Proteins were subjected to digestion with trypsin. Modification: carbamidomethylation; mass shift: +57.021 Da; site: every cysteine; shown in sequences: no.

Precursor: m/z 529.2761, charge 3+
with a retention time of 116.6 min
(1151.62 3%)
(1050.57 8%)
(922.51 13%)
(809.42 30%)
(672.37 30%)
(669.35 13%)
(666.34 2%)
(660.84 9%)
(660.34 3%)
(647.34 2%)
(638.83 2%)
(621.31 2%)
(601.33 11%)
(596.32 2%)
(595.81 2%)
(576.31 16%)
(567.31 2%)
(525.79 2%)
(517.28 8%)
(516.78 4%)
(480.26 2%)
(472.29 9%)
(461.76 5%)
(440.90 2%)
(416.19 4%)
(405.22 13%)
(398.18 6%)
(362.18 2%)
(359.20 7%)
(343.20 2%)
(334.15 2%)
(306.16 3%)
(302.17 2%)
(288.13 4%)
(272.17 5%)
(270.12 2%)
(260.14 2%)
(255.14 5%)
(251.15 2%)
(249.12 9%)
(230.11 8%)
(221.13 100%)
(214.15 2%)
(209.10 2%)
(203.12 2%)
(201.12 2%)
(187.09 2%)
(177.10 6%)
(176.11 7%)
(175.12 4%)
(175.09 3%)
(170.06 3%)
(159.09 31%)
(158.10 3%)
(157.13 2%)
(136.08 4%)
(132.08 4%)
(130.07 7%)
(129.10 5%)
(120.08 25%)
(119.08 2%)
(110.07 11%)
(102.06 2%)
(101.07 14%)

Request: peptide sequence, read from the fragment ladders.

The precursor ion at m/z 529.2761 carries charge 3+, so its neutral mass is 1584.806 Da.

y series from the C-terminal end, starting value H2O + H+ (19.018):
y1 175.12: +156.10 = R
y2 272.17: +97.05 = P
y3 359.20: +87.03 = S
y4 472.29: +113.09 = L/I
y5 601.33: +129.04 = E
y6 672.37: +71.04 = A
y7 809.42: +137.05 = H
y8 922.51: +113.09 = L/I
y9 1050.57: +128.06 = Q
y10 1151.62: +101.05 = T
Remainder from the last y ion to MH+: 434.19 = a gap of unknown composition

From these steps alone: (434.19 Da)TQLHAELSPR. L is written for L/I.

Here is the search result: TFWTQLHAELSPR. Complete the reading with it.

TFW weighs 434.195, for the gap of 434.19.
Peptide mass: 1584.805 Da (calculated).

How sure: secure, 99%
Fragment assignments: 221.13 is a2 | 159.09 is imm. W | 672.37 is y6 | 809.42 is y7 | 120.08 is imm. F | 576.31 is y10++ | 101.07 is imm. Q | 922.51 is y8 | 405.22 is y7++ | 669.35 is y11++ | 110.07 is imm. H | 601.33 is y5 | 472.29 is y4 | 249.12 is b2 | 660.84 is y11-NH3++ | 230.11 is int TQ | 517.28 is y9-NH3++ | 1050.57 is y9 | 359.20 is y3 | 398.18 is int WTQ-H2O | 272.17 is y2 | 461.76 is y8++ | 255.14 is y2-NH3 | 288.13 is int WT | 516.78 is y9-H2O++ | 416.19 is int WTQ | 175.12 is y1 | 660.34 is y11-H2O++ | 1151.62 is y10 | 306.16 is int FW-CO | 343.20 is int TQL | 567.31 is y10-H2O++ | 260.14 is int WT-CO | 209.10 is int HA | 525.79 is y9++ | 334.15 is int FW | 480.26 is int TQLH | 251.15 is int LH | 270.12 is int WT-H2O | 201.12 is int LS | 102.06 is imm. E